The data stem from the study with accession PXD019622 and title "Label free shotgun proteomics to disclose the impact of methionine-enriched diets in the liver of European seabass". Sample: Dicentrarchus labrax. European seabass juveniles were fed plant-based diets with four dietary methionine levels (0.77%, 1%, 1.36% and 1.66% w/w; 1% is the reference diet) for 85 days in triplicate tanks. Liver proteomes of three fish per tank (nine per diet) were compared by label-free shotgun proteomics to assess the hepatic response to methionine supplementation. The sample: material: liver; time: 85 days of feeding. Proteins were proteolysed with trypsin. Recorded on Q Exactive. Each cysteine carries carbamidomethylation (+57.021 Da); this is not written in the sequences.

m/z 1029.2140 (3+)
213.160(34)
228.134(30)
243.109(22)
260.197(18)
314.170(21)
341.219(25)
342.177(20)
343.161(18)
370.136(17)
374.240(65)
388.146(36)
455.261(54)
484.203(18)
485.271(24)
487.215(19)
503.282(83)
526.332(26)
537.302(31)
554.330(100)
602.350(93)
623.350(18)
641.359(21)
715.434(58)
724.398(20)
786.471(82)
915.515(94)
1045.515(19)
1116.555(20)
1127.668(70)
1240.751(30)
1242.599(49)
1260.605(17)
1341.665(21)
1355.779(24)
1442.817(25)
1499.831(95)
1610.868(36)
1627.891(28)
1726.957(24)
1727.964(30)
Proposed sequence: VLQNVSTSTDAGSVVQGSDLVLEAIVENLK (confidence 99%)
Molecular formula: C132H225N35O49
Monoisotopic mass: 3084.6190 Da
Precursor mass error: +0.4 ppm
Bond coverage: 22 of 29
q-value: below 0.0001
Protein match: Hydroxyacyl-coenzyme A dehydrogenase, mitochondrial (hadh, A0A8C4ENF5)
Species: Dicentrarchus labrax
Precursor neutral mass: 3084.620 Da
Labelled peaks:
260.197 y2
374.240 y3
503.282 y4
602.350 y5
715.434 y6
786.471 y7
915.515 y8
1127.668 y10
1240.751 y11
1355.779 y12
1442.817 y13
1499.831 y14
1627.891 y15
1726.957 y16
213.160 b2
341.219 b3
455.261 b4
554.330 b5
641.359 b6
1045.515 b10
1116.555 b11
1260.605 b13
485.271 y4-H2O
1610.868 y15-NH3
537.302 b5-NH3
623.350 b6-H2O
724.398 b7-H2O
1242.599 b13-H2O
1341.665 b14-H2O
526.332 a5
228.134 int VQ
243.109 int QN
314.170 int LEA
342.177 int QNV
343.161 int VEN
388.146 int QGSD
1727.964 y16 isotope